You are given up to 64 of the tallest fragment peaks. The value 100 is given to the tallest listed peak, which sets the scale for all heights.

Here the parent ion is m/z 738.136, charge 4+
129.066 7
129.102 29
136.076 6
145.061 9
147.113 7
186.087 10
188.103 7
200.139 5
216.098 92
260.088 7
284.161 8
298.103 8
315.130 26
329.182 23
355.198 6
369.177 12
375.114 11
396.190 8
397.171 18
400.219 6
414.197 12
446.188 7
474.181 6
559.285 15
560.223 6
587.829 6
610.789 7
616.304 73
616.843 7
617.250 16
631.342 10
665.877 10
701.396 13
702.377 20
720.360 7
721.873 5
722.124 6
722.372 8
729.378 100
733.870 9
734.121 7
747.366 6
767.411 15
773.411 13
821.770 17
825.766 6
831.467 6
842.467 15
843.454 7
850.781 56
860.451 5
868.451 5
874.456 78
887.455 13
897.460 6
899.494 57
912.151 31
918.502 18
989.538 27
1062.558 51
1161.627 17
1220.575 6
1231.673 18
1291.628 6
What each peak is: y7 (831.467) | y8 (918.502) | y9 (989.538) | y11²⁺ (587.829) | y12 (1231.673) | y13²⁺ (665.877) | y14²⁺ (701.396) | y22³⁺ (767.411) | y23³⁺ (821.770) | y24³⁺ (850.781) | y25³⁺ (874.456) | y26³⁺ (912.151) | b2 (216.098) | b3 (329.182) | b4 (400.219) | a2 (188.103) | int(PGDV) (369.177) | imm Y (136.076)
Proposed peptide: TNIASYSC[Propionamide]RPGDVIAVGGKASSQQLVTR (confidence 35%); or another sequence or form (confidence 65%)
Neutral mass: 2948.515 Da

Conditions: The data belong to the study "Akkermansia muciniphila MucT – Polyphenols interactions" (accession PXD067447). The sample was obtained from Akkermansia muciniphila ATCC BAA-835. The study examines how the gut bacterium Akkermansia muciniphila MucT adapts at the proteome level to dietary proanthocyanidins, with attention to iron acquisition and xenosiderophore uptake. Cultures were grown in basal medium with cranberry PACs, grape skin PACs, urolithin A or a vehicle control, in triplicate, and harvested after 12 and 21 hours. The sample: strain: MucT (ATCC BAA-835); material: cells; medium: basal medium; treatment: vehicle control; time: 12 h. The digest was prepared with trypsin. Data were collected with HCD fragmentation on Orbitrap Exploris 480.